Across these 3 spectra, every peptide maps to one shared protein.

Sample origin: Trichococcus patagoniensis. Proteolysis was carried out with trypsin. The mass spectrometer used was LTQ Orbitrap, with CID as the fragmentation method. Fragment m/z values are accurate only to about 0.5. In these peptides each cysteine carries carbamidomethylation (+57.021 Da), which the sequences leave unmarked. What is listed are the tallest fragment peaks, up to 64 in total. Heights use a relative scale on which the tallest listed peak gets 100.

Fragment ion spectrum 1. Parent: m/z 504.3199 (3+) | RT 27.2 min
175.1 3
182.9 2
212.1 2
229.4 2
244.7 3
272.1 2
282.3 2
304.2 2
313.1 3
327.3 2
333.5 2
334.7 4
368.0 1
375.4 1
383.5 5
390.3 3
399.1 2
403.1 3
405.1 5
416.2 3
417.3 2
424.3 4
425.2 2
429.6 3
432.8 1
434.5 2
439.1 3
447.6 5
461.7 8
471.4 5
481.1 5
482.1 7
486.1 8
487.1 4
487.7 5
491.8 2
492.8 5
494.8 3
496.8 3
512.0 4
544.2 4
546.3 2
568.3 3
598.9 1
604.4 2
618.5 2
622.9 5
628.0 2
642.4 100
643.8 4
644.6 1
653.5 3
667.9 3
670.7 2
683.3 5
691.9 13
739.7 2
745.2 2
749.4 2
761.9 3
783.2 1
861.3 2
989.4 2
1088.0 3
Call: KVPVVKDQPFLLK, near certain
Peak labels:
* 424.3 = b(4)
* 461.7 = y(12)+++
* 494.8 = y(8)++
* 642.4 = y(11)++
* 691.9 = y(12)++

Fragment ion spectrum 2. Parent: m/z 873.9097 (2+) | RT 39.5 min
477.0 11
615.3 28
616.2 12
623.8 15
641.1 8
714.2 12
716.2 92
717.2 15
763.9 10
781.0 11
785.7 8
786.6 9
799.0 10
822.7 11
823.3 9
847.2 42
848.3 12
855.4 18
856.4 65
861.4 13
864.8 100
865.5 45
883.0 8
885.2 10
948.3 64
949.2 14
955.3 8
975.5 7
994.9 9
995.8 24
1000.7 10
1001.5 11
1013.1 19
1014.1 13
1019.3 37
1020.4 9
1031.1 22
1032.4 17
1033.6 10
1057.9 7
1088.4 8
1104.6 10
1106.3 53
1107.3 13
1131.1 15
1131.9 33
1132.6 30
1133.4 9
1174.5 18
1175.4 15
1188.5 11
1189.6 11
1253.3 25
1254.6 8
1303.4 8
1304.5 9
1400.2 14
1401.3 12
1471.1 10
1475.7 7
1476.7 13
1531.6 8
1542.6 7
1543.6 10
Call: QSMFFSATMPTEIEK, near certain
Peak labels:
* 477.0 = b(4)-NH3
* 641.1 = b(5)
* 716.2 = y(6)
* 717.2 = y(6) isotope
* 847.2 = y(7)
* 848.3 = y(7) isotope
* 864.8 = precursor-H2O++
* 948.3 = y(8)
* 949.2 = y(8) isotope
* 1013.1 = b(9)-H2O
* 1014.1 = b(9)-H2O isotope
* 1019.3 = y(9)
* 1020.4 = y(9) isotope
* 1031.1 = b(9)
* 1088.4 = y(10)-H2O
* 1106.3 = y(10)
* 1107.3 = y(10) isotope
* 1253.3 = y(11)
* 1531.6 = y(13)

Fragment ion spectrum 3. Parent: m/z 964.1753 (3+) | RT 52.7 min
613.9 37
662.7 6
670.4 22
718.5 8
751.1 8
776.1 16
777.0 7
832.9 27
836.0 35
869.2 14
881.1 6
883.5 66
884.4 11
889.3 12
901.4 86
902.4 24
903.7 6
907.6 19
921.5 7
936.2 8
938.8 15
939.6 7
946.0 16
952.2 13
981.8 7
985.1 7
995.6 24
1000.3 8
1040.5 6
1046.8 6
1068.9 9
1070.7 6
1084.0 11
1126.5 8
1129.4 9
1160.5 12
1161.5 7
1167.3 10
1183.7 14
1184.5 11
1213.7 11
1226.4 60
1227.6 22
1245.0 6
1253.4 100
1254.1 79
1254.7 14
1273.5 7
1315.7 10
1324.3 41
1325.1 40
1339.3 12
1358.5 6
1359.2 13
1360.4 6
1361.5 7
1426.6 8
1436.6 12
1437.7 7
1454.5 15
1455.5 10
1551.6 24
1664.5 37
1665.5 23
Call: GIDVPELSHVILYDLPEVPETYVHR, near certain
Peak labels:
* 613.9 = y(10)++
* 670.4 = y(11)++
* 776.1 = b(14)++
* 832.9 = b(15)++
* 836.0 = y(21)+++
* 869.2 = y(22)+++
* 901.4 = y(7)
* 902.4 = y(7) isotope
* 907.6 = y(23)+++
* 946.0 = b(17)++
* 995.6 = b(18)++
* 1000.3 = y(8)
* 1040.5 = y(17)++
* 1084.0 = y(18)++
* 1129.4 = y(9)
* 1160.5 = b(11)
* 1161.5 = b(11) isotope
* 1226.4 = y(10)
* 1227.6 = y(10) isotope
* 1253.4 = y(21)++
* 1273.5 = b(12)
* 1339.3 = y(11)
* 1358.5 = b(24)++
* 1436.6 = b(13)
* 1437.7 = b(13) isotope
* 1454.5 = y(12)
* 1455.5 = y(12) isotope
* 1551.6 = b(14)
* 1664.5 = b(15)
* 1665.5 = b(15) isotope

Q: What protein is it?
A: ATP-dependent RNA helicase CshA (C8U37_11537, A0A2T5IGJ4).

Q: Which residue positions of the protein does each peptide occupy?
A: QSMFFSATMPTEIEK (180-194), GIDVPELSHVILYDLPEVPETYVHR (306-330), KVPVVKDQPFLLK (365-377).

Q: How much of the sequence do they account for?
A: Coverage 12% (53/427 residues).